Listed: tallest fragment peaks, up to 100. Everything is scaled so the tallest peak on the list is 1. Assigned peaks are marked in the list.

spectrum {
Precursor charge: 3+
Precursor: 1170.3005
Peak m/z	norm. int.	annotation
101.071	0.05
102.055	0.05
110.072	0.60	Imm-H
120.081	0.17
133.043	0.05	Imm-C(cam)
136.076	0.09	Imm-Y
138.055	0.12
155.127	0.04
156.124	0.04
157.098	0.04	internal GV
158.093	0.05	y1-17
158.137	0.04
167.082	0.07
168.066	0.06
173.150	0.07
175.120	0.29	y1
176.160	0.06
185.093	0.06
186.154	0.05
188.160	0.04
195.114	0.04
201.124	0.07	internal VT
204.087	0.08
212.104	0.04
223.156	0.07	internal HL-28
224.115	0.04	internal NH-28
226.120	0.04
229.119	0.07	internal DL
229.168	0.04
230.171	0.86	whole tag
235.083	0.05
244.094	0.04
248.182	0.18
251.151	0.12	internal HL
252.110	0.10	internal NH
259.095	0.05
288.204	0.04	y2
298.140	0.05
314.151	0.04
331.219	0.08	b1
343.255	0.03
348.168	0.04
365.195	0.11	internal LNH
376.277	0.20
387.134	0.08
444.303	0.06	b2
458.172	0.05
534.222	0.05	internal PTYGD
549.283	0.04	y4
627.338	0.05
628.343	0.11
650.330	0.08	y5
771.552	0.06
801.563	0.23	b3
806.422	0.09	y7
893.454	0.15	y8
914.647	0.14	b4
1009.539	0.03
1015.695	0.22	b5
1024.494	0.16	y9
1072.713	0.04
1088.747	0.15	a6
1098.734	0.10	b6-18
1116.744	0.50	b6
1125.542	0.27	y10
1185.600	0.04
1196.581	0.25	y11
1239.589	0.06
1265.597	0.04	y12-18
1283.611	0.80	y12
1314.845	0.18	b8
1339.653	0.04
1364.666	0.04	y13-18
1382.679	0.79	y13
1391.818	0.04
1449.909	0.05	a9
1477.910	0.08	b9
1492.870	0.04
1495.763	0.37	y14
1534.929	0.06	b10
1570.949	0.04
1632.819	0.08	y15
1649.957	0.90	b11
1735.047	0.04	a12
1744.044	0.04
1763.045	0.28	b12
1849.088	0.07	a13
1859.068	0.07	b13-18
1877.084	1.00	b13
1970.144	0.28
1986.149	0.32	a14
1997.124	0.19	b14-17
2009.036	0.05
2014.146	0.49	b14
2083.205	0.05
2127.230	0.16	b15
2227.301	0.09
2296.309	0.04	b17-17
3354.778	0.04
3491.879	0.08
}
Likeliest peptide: [+229.1629]-TLK[+229.1629]LTTPTYGDLNHLVSATMSGVTTC[+57.0215]LR - secure
Chemical formula: C147[13C]8H260N38[15N]2O47S2; Theoretical neutral mass: 3507.8835 Da; Precursor error: -1.1 ppm; Matched intensity: 78%; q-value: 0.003; Observed mass: 3507.880 Da

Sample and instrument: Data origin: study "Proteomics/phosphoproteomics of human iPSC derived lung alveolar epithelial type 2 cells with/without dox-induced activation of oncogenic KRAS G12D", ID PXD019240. The sample under study is from Homo sapiens. Sample conditions: strain: iPSC line with NKX2-1 GFP and SFTPC tdTomato reporters; material: iPSC-derived alveolar epithelial type 2 cells; genotype: doxycycline-inducible KRAS G12D in AAVS1; extract: whole proteome; tmt mix: doxycycline vs vehicle. The sample was digested using trypsin. MS used: Q Exactive HF-X. Note that fragments of known charge are reported as if singly charged.